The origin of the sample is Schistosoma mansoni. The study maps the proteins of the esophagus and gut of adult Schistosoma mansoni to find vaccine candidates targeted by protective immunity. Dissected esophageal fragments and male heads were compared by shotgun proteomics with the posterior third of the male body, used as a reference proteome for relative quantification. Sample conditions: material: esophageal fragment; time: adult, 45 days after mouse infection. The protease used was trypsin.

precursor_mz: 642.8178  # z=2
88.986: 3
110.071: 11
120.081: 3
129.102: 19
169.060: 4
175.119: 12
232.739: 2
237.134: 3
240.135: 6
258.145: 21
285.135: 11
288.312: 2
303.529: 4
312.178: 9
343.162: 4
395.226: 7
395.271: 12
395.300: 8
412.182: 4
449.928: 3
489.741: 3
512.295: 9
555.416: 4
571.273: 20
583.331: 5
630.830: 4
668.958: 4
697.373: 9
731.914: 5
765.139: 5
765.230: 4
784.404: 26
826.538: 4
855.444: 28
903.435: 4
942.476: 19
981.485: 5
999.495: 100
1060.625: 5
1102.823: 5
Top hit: (ac)-SGVGSASNASIHR
Estimated probability: 0.99
Calculated mass: 1283.6218 Da
Mass error: -0.6 ppm
Share of listed intensity explained: 64%
Bonds covered: 9 of 12
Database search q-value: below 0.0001
Protein match: DUF4206 domain-containing protein (G4VNP8)
Residues: 2-14
Residues whose order the peaks leave open: S1-V3, S10-I11
Marked peaks: 999.50: y10+; 855.44: y8+; 784.40: y7+; 258.15: a3+; 942.48: y9+; 175.12: y1+; 110.07: immonium H; 312.18: y2+; 697.37: y6+; 512.30: y4+; 981.49: y10-H2O+; 583.33: y5+; 343.16: b4+; 169.06: b2-H2O+; 412.18: b5-H2O+